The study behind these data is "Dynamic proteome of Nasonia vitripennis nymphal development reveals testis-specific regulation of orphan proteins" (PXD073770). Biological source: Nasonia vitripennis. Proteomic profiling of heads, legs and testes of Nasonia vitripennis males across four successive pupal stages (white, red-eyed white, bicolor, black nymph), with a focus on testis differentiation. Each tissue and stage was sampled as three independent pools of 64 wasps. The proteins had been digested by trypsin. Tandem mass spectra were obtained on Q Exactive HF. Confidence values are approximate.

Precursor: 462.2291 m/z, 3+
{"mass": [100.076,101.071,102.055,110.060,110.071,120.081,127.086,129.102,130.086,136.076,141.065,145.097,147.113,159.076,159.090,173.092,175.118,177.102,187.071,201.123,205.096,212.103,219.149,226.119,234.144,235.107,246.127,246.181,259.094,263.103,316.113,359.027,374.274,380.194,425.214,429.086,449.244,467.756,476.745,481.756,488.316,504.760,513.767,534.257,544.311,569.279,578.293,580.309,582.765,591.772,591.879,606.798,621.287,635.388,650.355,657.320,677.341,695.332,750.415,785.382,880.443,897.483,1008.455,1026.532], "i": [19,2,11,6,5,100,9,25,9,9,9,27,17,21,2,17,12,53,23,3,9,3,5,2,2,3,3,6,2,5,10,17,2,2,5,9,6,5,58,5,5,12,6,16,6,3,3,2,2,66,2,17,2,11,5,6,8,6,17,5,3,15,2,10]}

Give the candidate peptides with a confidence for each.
{"ATGEEFDFNKVK": 0.99}

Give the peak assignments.
102.055	Imm-E
120.081	Imm-F
129.102	y1-18
130.086	y1-17
145.097	a2
147.113	y1
173.092	b2
212.103	b3-18
246.181	y2
316.113	internal GEE
374.274	y3
449.244	y7^2
488.316	y4
504.760	y8-18^2
513.767	y8^2
569.279	y9-18^2
578.293	y9^2
606.798	y10^2
635.388	y5
657.320	y11^2
750.415	y6
897.483	y7
1026.532	y8

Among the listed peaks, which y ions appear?
y1, y2, y3, y4, y5, y6, y7, y8, y9, y10 and y11.

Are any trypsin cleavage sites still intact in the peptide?
1 left uncut: after K10.